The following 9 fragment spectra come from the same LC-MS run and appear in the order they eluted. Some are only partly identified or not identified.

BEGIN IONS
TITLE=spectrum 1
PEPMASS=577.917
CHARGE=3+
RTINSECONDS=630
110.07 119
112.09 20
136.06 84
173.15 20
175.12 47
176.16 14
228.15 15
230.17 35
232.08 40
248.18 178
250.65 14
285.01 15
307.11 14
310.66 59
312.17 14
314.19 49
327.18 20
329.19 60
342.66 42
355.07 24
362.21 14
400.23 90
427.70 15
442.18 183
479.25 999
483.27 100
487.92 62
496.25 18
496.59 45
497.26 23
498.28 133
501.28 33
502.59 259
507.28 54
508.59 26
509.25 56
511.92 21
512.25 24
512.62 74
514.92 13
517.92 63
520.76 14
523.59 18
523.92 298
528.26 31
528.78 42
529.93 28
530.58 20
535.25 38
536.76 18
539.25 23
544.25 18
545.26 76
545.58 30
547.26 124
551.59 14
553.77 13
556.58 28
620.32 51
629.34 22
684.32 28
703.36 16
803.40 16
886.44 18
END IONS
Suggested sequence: [TMT6plex]-TTS[Phospho]QSSM[Oxidation]HM[Oxidation]APGR
Chance of being right: 0.30
Alternatives: [TMT6plex]-TTSQS[Phospho]SM[Oxidation]HM[Oxidation]APGR (prob. 0.15); [TMT6plex]-T[Phospho]TSQSSM[Oxidation]HM[Oxidation]APGR (prob. 0.15); [TMT6plex]-TTSQSS[Phospho]M[Oxidation]HM[Oxidation]APGR (prob. 0.15)
Measured neutral mass: 1730.729 Da
Ion assignments under the best match: immonium H at 110.07; immonium R-NH3 at 112.09; y1 at 175.12; whole tag at 230.17; y6-CH4SO²⁺ at 310.66; y3-NH3 at 312.17; y3 at 329.19; y6²⁺ at 342.66; y4 at 400.23; y5-CH4SO at 483.27; b3-H3PO4 at 501.28; b8-H3PO4²⁺ at 544.25; p-H3PO4³⁺ at 545.26; y5 at 547.26; p-CH4SO³⁺ at 556.58; y6-CH4SO at 620.32; b4-H3PO4 at 629.34; y6 at 684.32; b6-H3PO4 at 803.40

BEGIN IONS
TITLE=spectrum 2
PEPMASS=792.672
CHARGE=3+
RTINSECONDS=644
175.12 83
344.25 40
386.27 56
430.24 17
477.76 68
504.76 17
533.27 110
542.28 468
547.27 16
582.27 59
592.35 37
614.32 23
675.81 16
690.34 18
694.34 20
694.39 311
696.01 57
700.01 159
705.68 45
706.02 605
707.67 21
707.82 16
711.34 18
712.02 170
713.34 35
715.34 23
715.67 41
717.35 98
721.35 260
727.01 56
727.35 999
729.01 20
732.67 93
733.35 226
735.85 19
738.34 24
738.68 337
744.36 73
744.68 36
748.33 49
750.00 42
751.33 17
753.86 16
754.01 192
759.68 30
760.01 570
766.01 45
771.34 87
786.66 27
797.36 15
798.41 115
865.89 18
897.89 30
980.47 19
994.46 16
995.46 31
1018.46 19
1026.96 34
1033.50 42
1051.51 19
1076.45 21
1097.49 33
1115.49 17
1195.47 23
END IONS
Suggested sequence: [TMT6plex]-RHS[Phospho]SSS[Phospho]M[Oxidation]DERPSPSPSAR
Chance of being right: 0.35
Alternatives: [TMT6plex]-RHSS[Phospho]SS[Phospho]M[Oxidation]DERPSPSPSAR (prob. 0.25); [TMT6plex]-RHSSS[Phospho]S[Phospho]M[Oxidation]DERPSPSPSAR (prob. 0.15); [TMT6plex]-RHSS[Phospho]S[Phospho]SM[Oxidation]DERPSPSPSAR (prob. 0.10)
Measured neutral mass: 2374.994 Da
Ion assignments under the best match: y1 at 175.12; b1 at 386.27; y4 at 430.24; y9²⁺ at 477.76; y10-H2O²⁺ at 533.27; y10²⁺ at 542.28; b3-H3PO4 at 592.35; y6 at 614.32; y13-H3PO4²⁺ at 707.82; y14-H3PO4²⁺ at 751.33; p-H3PO4³⁺ at 760.01; p-CH4SO³⁺ at 771.34; p-H2O³⁺ at 786.66; y8 at 798.41; b8-H3PO4 at 1195.47

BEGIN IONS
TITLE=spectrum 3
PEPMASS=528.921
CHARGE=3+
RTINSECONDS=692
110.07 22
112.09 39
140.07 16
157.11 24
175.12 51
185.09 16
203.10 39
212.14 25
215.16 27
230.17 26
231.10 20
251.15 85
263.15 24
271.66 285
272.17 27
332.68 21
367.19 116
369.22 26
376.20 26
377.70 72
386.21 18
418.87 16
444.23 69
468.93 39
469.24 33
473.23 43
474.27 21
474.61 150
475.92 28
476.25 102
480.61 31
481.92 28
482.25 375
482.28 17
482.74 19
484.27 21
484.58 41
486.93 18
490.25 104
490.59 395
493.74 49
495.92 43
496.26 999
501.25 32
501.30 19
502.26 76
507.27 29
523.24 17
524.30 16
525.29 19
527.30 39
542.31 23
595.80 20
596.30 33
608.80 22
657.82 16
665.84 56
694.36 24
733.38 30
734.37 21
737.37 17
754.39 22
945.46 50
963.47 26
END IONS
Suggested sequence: [TMT6plex]-RDYS[Phospho]PDNRPR
Chance of being right: 0.98
Alternatives: none close
Modifications: a TMT 6/10/11-plex tag on the N-terminus and phosphorylation on S4
Theoretical neutral mass: 1583.7409 Da
Measured neutral mass: 1583.741 Da
Ion assignments: immonium R-NH3 at 112.09; y1-H2O at 157.11; y1 at 175.12; whole tag at 230.17; b2²⁺ at 251.15; y4-NH3²⁺ at 263.15; y4²⁺ at 271.66; y2 at 272.17; b3²⁺ at 332.68; b4-H3PO4²⁺ at 367.19; y6²⁺ at 377.70; b6-H3PO4²⁺ at 473.23; b2-NH3 at 484.27; y8-H3PO4²⁺ at 493.74; p-H3PO4³⁺ at 496.26; b2 at 501.30; p-NH3³⁺ at 523.24; y4-H2O at 524.30; y4-NH3 at 525.29; y4 at 542.31; b4-H3PO4 at 733.38; y6-NH3 at 737.37; y6 at 754.39; b6-H3PO4 at 945.46

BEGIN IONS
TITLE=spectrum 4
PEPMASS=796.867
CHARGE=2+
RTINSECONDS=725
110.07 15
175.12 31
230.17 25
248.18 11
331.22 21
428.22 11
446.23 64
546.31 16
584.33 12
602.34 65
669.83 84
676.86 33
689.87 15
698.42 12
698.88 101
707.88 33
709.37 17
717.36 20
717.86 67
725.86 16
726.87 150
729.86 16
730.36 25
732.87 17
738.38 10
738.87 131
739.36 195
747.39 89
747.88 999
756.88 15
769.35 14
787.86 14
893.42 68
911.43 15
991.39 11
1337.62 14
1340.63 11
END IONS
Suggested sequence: [TMT6plex]-TSQYS[Phospho]DRPSSR
Chance of being right: 0.98
Alternatives: none close
Modifications: a TMT 6/10/11-plex tag on the N-terminus and phosphorylation on S5
Theoretical neutral mass: 1591.7195 Da
Measured neutral mass: 1591.719 Da
Ion assignments: y1 at 175.12; whole tag at 230.17; b1 at 331.22; y4-H2O at 428.22; y4 at 446.23; b3 at 546.31; y5-H2O at 584.33; y5 at 602.34; b4 at 709.37; y6 at 717.36; p-H3PO4²⁺ at 747.88; p-H2O²⁺ at 787.86; b6-H3PO4 at 893.42; b6 at 991.39

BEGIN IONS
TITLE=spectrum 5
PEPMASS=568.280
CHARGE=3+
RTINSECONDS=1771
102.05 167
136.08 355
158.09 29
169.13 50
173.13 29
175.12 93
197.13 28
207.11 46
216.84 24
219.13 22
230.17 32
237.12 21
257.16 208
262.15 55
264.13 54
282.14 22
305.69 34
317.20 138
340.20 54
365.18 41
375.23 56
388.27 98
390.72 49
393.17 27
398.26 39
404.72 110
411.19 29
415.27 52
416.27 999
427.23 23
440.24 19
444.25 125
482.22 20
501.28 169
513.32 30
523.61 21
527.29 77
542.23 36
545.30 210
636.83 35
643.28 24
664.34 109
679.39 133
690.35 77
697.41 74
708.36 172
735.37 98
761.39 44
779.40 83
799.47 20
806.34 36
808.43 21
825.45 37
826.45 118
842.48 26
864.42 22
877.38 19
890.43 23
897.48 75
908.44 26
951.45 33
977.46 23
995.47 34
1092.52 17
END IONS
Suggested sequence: [TMT6plex]-SVPPSEAYTS[Phospho]LSR
Chance of being right: 0.98
Alternatives: none close
Modifications: a TMT 6/10/11-plex tag on the N-terminus and phosphorylation on S10
Theoretical neutral mass: 1701.8178 Da
Measured neutral mass: 1701.818 Da
Ion assignments: immonium E at 102.05; immonium Y at 136.08; y1-NH3 at 158.09; internal VP-CO at 169.13; y1 at 175.12; internal VP at 197.13; whole tag at 230.17; y2 at 262.15; internal PPS-H2O at 264.13; internal PPS at 282.14; b1 at 317.20; y3 at 375.23; a2 at 388.27; b2-H2O at 398.26; internal PPSE at 411.19; b2 at 416.27; y4-H3PO4 at 444.25; internal PPSEA at 482.22; b3 at 513.32; y4 at 542.23; y5-H3PO4 at 545.30; y5 at 643.28; b5-H2O at 679.39; b5 at 697.41; y6-H3PO4 at 708.36; y7-H3PO4 at 779.40; y6 at 806.34; b6-H2O at 808.43; b6 at 826.45; y7 at 877.38; b7 at 897.48; y8-H3PO4 at 908.44; y9-H3PO4 at 995.47; y10-H3PO4 at 1092.52

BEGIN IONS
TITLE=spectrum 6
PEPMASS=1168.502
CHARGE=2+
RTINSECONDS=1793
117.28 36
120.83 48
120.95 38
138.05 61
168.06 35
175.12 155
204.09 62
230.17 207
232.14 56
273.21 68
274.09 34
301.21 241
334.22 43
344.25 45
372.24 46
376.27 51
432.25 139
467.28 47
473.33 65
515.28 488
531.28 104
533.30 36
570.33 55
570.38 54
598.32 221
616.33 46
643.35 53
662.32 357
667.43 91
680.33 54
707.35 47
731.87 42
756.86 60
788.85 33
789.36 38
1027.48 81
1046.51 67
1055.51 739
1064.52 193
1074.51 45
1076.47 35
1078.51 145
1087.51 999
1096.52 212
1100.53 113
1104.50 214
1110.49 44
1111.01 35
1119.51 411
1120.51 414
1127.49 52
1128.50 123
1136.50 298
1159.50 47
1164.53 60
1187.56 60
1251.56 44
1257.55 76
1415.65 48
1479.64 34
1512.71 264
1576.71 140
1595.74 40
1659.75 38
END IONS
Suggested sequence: [TMT6plex]-AMT[Phospho]M[Oxidation]PPMSPSSGEAGGVTM[Oxidation]R
Chance of being right: 0.98
Alternatives: none close
Modifications: a TMT 6/10/11-plex tag on the N-terminus, phosphorylation on T3, oxidation on M4 and oxidation on M19
Theoretical neutral mass: 2334.9921 Da
Measured neutral mass: 2334.989 Da
Ion assignments: y1 at 175.12; whole tag at 230.17; a1 at 273.21; b1 at 301.21; b2 at 432.25; b3-H3PO4 at 515.28; y7-CH4SO at 643.35; b4-H3PO4 at 662.32; y7 at 707.35; y16-CH4SO²⁺ at 756.86; y16²⁺ at 788.85; y16²⁺ 13C at 789.36; y12-CH4SO at 1100.53; p-H3PO4²⁺ at 1119.51; p-CH4SO²⁺ at 1136.50; p-H2O²⁺ at 1159.50; y12 at 1164.53; y13-CH4SO at 1187.56; y13 at 1251.56; y15-CH4SO at 1415.65; y15 at 1479.64; y16-CH4SO at 1512.71; y16 at 1576.71; y17-CH4SO at 1659.75

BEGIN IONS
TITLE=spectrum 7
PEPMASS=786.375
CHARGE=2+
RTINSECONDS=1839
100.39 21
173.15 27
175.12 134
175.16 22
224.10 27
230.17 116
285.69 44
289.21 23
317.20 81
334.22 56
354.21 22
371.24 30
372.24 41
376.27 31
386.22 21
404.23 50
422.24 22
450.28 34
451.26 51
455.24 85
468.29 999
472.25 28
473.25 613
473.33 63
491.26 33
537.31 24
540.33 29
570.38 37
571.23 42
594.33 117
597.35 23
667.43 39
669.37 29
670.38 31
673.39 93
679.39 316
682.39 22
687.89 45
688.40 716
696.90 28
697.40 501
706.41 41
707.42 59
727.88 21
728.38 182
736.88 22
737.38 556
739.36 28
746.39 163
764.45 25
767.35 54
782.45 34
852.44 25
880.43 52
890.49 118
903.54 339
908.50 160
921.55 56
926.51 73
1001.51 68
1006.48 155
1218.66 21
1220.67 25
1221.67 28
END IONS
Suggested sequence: [TMT6plex]-SSS[Phospho]PVIGS[Phospho]PPVR
Chance of being right: 0.98
Alternatives: none close
Modifications: a TMT 6/10/11-plex tag on the N-terminus, phosphorylation on S3 and phosphorylation on S8
Theoretical neutral mass: 1570.7360 Da
Measured neutral mass: 1570.735 Da
Ion assignments: y1 at 175.12; whole tag at 230.17; a1 at 289.21; b1 at 317.20; y3-NH3 at 354.21; y3 at 371.24; b2-H2O at 386.22; b2 at 404.23; y4-H2O at 450.28; y4-NH3 at 451.26; y4 at 468.29; b3-H3PO4 at 473.25; y5-H3PO4 at 537.31; b3 at 571.23; y6-H3PO4 at 594.33; b5-H3PO4 at 669.37; y7-H3PO4 at 707.42; p-H3PO4²⁺ at 737.38; a5 at 739.36; b5 at 767.35; b6-H3PO4 at 782.45; a6 at 852.44; b6 at 880.43; y9-H3PO4 at 903.54; y9 at 1001.51; b8-H3PO4 at 1006.48

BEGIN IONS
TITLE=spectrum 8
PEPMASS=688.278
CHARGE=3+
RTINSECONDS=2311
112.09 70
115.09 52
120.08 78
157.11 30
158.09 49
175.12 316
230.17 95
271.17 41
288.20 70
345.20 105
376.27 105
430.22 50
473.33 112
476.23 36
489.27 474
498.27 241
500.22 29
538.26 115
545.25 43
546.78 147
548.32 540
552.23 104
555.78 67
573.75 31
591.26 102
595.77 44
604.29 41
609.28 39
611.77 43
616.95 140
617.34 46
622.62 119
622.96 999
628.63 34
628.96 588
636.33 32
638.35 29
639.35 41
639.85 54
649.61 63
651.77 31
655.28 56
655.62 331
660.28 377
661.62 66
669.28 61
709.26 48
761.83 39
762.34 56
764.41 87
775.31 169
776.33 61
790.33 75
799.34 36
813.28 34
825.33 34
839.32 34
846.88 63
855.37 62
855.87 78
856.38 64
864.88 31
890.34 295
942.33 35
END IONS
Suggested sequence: [TMT6plex]-DMDS[Phospho]DDGRFS[Phospho]PYLR
Chance of being right: 0.99
Alternatives: none close
Modifications: a TMT 6/10/11-plex tag on the N-terminus, phosphorylation on S4 and phosphorylation on S10
Theoretical neutral mass: 2061.8107 Da
Measured neutral mass: 2061.812 Da
Ion assignments: immonium R-NH3 at 112.09; immonium F at 120.08; y1-H2O at 157.11; y1-NH3 at 158.09; y1 at 175.12; whole tag at 230.17; y2-NH3 at 271.17; y2 at 288.20; b1 at 345.20; b2 at 476.23; y8-H3PO4²⁺ at 489.27; y8²⁺ at 538.26; y9-H3PO4²⁺ at 546.78; y4 at 548.32; b8-H3PO4²⁺ at 552.23; b3 at 591.26; y9²⁺ at 595.77; y10-H3PO4²⁺ at 604.29; y5-H3PO4 at 617.34; p-H3PO4³⁺ at 655.62; b4-H3PO4 at 660.28; b10-H3PO4²⁺ at 709.26; y6-H3PO4 at 764.41; b5-H3PO4 at 775.31; b12-H3PO4²⁺ at 839.32; b6-H3PO4 at 890.34

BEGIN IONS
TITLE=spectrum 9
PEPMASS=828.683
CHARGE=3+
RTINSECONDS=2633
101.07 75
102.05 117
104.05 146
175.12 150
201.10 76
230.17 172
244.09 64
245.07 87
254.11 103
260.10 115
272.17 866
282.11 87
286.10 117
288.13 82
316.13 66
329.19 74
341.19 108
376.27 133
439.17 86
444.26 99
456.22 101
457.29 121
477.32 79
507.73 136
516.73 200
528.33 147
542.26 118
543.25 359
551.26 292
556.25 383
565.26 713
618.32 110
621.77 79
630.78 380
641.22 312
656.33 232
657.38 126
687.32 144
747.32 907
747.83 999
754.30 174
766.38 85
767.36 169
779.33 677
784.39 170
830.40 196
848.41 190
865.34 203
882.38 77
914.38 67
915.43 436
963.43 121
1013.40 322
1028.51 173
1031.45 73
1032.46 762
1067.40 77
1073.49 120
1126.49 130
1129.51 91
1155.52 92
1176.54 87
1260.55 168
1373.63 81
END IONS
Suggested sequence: [TMT6plex]-VDSSETDS[Phospho]PMLMQISDS[Phospho]PR
Chance of being right: 0.99
Alternatives: none close
Modifications: a TMT 6/10/11-plex tag on the N-terminus, phosphorylation on S8 and phosphorylation on S17
Theoretical neutral mass: 2483.0201 Da
Measured neutral mass: 2483.027 Da
Ion assignments: immonium Q at 101.07; immonium E at 102.05; immonium M at 104.05; y1 at 175.12; whole tag at 230.17; internal MQ at 260.10; y2 at 272.17; y3-H3PO4 at 341.19; y3 at 439.17; b2 at 444.26; y4-H3PO4 at 456.22; y5-H3PO4 at 543.25; b4 at 618.32; y5 at 641.22; y6-H3PO4 at 656.33; y6 at 754.30; y7-H3PO4 at 784.39; b6-H2O at 830.40; b6 at 848.41; y7-NH3 at 865.34; y8-H3PO4 at 915.43; b7 at 963.43; y8 at 1013.40; y9-H3PO4 at 1028.51; b8-H3PO4 at 1032.46; y9 at 1126.49; b9-H3PO4 at 1129.51; b10-H3PO4 at 1260.55; b11-H3PO4 at 1373.63

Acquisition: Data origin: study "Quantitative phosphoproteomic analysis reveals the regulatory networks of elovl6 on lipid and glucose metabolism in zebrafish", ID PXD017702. Species: Danio rerio. Sample conditions: material: liver; extract: IMAC phosphopeptide enrichment; tmt mix: wild type and elovl6 knockout livers. Cleaved with trypsin. MS2 spectra: HCD, acquired on Q Exactive Plus.